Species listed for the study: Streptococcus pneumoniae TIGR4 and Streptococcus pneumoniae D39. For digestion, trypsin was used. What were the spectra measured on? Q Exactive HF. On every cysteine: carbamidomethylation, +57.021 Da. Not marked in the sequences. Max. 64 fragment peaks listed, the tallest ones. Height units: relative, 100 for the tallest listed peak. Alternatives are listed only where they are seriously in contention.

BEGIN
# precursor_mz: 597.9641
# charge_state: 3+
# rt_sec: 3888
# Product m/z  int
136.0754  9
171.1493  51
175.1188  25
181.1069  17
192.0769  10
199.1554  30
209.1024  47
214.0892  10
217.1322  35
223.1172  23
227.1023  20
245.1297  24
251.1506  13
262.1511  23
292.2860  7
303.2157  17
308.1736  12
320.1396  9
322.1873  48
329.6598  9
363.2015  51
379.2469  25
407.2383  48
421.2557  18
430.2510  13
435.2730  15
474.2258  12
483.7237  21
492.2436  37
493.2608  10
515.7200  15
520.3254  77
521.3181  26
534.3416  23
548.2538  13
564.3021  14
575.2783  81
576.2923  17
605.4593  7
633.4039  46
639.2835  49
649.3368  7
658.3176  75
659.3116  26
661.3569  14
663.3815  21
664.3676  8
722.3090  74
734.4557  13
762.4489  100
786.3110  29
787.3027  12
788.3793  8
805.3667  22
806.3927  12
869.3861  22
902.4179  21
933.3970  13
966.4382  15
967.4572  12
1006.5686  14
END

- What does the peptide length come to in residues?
  A total of 15 residues.

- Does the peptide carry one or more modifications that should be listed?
  Yes, it has oxidation on M10 and oxidation on M11.

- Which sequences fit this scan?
  VVAHLIEPFM[+15.9949]M[+15.9949]ETSR
Confidence: very strong, 99%

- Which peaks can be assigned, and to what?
  762.4489 is b7+, 575.2783 is y5-CH4SO+, 520.3254 is b5+, 722.3090 is y6-CH4SO+, 363.2015 is y3+, 171.1493 is a2+, 639.2835 is y5+, 407.2383 is b4+, 322.1873 is int. AHL, 209.1024 is int. AH, 633.4039 is b6+, 492.2436 is y4+, 217.1322 is int. PF-CO, 786.3110 is y6+, 175.1188 is y1+, 379.2469 is a4+, 245.1297 is int. PF, 262.1511 is y2+, 869.3861 is y7-CH4SO+, 483.7237 is y8-CH4SO++, 227.1023 is int. EP, 421.2557 is b8-H2O++, 181.1069 is int. AH-CO, 515.7200 is y8++, 966.4382 is y8-CH4SO+, 435.2730 is int. AHLI, 1006.5686 is b9+, 430.2510 is b8++, 734.4557 is a7+, 251.1506 is int. HL, 933.3970 is y7+, 474.2258 is y4-H2O+, 308.1736 is int. VAH, 320.1396 is y5++, 788.3793 is y13-H2O++

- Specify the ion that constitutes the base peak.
  The peak at m/z 762.4489 belongs to b7+, i.e. the first 7 residues (VVAHLIE), charge 1+.